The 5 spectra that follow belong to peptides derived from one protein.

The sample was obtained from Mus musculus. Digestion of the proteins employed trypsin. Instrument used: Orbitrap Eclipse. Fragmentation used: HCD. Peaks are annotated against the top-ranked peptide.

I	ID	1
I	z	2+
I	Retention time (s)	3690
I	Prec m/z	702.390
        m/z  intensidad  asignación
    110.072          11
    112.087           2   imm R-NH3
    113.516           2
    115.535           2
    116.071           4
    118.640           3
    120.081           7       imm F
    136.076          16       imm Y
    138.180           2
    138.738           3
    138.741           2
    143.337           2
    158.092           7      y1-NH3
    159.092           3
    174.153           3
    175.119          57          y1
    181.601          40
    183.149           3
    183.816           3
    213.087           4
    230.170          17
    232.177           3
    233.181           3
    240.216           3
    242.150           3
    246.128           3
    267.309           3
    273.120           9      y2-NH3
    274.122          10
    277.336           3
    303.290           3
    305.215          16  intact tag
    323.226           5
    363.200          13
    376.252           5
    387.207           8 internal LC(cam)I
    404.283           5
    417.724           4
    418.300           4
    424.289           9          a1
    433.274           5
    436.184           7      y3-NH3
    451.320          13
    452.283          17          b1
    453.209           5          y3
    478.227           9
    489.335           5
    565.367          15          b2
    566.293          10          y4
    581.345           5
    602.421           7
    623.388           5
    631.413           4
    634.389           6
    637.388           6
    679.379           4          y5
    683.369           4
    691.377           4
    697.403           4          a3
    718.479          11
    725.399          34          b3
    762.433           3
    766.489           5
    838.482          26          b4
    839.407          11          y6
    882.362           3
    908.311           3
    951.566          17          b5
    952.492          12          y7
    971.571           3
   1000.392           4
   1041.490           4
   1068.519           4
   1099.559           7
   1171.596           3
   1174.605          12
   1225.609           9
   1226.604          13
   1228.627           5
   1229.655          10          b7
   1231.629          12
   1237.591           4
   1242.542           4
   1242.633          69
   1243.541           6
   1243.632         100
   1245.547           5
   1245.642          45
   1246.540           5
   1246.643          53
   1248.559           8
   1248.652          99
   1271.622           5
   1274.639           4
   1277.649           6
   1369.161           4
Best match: (tmtpro)-FLC(cam)ILYDR
Confidence: 99%

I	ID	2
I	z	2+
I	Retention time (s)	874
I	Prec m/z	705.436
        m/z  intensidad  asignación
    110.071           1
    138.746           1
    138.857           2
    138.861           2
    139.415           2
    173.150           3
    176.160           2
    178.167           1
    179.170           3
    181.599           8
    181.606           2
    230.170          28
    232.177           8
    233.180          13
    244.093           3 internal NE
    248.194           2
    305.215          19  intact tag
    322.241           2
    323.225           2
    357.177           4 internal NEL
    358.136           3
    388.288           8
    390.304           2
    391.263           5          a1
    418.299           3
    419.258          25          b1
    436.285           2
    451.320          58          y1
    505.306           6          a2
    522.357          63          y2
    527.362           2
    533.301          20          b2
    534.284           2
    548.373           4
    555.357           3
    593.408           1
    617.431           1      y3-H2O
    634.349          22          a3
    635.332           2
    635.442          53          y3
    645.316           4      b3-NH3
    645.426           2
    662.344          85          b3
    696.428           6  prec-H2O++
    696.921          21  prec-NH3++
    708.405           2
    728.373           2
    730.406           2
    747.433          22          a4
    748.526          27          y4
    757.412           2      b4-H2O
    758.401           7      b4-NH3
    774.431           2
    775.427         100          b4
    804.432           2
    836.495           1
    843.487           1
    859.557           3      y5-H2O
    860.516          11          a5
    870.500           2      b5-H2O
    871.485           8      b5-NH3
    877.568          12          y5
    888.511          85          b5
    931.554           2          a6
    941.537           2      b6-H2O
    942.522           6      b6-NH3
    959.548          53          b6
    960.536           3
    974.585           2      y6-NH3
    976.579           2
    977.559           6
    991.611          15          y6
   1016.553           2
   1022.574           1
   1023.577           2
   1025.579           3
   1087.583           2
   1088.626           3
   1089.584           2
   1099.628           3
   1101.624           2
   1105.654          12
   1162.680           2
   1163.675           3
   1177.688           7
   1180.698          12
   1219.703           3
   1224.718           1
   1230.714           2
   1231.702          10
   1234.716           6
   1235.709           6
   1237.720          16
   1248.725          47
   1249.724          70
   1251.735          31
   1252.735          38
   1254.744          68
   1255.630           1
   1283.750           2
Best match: (tmtpro)-NNELLAK(tmtpro)
Confidence: 99%

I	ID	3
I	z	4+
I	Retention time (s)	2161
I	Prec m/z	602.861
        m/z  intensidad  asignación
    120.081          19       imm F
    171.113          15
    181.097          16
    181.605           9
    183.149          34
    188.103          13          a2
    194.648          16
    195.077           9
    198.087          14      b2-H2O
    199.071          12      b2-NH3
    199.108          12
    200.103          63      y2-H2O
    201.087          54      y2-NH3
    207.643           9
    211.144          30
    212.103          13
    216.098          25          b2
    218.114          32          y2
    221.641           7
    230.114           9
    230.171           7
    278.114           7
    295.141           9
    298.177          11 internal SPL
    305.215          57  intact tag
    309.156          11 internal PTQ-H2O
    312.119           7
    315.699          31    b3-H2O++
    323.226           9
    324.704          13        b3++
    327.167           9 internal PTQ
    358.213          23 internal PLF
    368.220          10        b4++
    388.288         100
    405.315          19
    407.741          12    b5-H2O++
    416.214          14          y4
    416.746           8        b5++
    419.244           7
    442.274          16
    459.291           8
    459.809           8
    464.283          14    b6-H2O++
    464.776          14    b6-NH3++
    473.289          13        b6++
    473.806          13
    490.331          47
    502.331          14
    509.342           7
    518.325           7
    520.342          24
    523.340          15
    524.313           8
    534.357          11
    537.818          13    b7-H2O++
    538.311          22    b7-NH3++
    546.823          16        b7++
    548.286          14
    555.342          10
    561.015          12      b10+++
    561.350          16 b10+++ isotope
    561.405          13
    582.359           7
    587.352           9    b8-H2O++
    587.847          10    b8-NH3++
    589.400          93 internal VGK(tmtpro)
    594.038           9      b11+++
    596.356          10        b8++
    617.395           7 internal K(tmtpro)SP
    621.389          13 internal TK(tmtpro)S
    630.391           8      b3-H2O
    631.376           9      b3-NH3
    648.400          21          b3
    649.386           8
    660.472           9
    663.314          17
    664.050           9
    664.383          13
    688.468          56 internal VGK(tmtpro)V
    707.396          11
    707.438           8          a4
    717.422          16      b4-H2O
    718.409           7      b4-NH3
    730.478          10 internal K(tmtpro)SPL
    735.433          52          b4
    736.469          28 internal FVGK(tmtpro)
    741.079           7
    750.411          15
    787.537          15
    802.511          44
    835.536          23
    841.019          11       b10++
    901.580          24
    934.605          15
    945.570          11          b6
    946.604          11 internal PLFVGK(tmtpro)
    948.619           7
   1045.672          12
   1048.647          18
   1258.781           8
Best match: NTK(tmtpro)SPLFVGK(tmtpro)VVNPTQA
Confidence: 99%

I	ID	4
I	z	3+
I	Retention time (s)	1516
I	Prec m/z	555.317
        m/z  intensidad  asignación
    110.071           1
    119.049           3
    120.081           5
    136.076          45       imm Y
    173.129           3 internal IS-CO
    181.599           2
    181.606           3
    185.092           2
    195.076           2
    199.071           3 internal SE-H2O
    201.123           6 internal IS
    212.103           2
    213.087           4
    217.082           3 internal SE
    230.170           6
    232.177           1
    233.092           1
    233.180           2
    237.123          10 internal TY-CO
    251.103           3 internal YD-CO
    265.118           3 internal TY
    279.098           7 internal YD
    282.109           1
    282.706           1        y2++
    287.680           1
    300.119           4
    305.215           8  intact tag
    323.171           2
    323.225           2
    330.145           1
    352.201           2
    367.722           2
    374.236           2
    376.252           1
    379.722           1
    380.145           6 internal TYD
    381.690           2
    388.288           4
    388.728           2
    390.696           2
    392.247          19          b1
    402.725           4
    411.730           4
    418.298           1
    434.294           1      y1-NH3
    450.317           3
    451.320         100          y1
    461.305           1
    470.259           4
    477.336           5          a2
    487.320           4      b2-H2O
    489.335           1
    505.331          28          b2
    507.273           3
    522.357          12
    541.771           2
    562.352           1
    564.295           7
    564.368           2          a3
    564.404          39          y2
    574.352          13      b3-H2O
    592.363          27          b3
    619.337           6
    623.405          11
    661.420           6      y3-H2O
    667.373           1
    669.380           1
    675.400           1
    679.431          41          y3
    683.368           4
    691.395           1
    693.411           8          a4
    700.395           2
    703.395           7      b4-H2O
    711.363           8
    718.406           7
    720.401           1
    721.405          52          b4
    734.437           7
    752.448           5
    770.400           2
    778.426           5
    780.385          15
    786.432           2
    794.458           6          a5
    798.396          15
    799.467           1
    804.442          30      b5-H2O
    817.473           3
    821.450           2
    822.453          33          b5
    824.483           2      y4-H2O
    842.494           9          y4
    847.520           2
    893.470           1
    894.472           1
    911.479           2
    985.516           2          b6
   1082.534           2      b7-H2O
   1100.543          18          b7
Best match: (tmtpro)-SISETYDLK(tmtpro)
Confidence: 99%

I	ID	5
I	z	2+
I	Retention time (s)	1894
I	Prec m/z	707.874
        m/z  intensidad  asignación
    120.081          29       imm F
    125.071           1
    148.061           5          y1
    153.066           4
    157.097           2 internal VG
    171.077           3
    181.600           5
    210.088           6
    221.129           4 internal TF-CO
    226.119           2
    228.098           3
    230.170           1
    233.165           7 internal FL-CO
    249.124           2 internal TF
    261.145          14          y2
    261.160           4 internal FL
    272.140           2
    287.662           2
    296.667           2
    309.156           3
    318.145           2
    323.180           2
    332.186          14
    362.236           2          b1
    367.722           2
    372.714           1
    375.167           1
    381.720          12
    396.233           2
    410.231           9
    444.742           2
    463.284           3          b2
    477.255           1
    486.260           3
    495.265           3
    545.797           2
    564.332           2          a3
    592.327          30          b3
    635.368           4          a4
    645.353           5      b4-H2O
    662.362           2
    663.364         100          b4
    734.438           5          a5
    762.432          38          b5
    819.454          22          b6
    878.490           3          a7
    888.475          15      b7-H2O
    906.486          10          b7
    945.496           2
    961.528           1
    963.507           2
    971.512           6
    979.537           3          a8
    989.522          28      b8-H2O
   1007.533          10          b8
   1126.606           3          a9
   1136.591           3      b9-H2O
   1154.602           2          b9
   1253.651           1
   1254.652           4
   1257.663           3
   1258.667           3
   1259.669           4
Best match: (tmtpro)-GTEAVGSTFLE
Confidence: 99%

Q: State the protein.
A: Alpha-1-antiproteinase (SERPINA1, P34955, Bos taurus).

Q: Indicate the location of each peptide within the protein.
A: NNELLAK (290-296), SISETYDLK (314-322), GTEAVGSTFLE (366-376), FLCILYDR (392-399), NTKSPLFVGKVVNPTQA (400-416).

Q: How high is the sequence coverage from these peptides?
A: 52 of 416 residues (12%).